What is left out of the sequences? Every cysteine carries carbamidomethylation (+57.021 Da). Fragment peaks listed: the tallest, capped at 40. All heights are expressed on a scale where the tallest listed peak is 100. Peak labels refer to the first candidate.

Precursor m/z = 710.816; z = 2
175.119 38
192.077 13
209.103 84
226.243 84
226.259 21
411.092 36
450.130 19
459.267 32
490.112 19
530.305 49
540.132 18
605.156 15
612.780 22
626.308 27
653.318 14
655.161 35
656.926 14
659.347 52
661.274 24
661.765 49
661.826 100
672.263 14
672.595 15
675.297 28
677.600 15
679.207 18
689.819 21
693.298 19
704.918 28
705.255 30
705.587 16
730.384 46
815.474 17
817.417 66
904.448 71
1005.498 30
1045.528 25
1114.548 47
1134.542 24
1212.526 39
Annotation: 175.119 y1 +R | 815.474 y8 | 1045.528 y10 +DD | 1212.526 y11 +S[Phospho] | 675.297 y12^2 +H | 209.103 b2 +AH | 1114.548 y11-H3PO4 | 626.308 y12-H3PO4^2 | 661.826 prec-H3PO4^2
Top hit: AHS[Phospho]DDSVQAAAIR, probability 90%
Mods: phosphorylation on S3
Formula: C54H90N19O24P
Theoretical neutral mass: 1419.6144 Da
Cleavages seen: 5 of 12
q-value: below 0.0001
Order taken from the database: S6-I12

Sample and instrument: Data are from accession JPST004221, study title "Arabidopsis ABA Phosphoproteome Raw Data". The origin of the sample is Arabidopsis thaliana. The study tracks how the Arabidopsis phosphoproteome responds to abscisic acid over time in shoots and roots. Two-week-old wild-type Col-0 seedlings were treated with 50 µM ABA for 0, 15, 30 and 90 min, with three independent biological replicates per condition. Digestion enzyme: trypsin. Instrument: Q Exactive (fragmentation by HCD).